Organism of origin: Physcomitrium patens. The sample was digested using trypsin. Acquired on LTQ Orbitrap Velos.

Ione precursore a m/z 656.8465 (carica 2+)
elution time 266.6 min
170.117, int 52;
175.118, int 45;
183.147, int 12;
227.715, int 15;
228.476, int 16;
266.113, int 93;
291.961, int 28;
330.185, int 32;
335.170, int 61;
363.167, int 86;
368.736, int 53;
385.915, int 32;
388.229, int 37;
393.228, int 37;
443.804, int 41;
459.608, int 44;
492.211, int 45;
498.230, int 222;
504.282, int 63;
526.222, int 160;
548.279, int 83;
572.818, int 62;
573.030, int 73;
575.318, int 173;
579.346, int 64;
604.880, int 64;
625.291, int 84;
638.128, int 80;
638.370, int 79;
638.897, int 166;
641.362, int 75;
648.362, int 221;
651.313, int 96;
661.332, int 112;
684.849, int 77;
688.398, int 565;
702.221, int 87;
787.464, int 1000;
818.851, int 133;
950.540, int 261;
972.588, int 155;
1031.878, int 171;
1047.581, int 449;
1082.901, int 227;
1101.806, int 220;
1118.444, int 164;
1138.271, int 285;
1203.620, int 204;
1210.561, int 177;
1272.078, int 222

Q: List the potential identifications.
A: (-17.03)-QGPPYVLASELR [99%]

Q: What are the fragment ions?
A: y1+ = 175.118, b3+ = 266.113, a4+ = 335.170, b4+ = 363.167, a5+ = 498.230, y4+ = 504.282, b5+ = 526.222, y10++ = 572.818, y5+ = 575.318, b6+ = 625.291, int. PPYVLA = 641.362, y6+ = 688.398, y7+ = 787.464, y8+ = 950.540, y9+ = 1047.581

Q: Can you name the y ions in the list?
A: y1, y4, y5, y6, y7, y8, y9 and y10.

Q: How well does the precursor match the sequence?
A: The theoretical m/z is 656.8484, which gives an error of -2.9 ppm.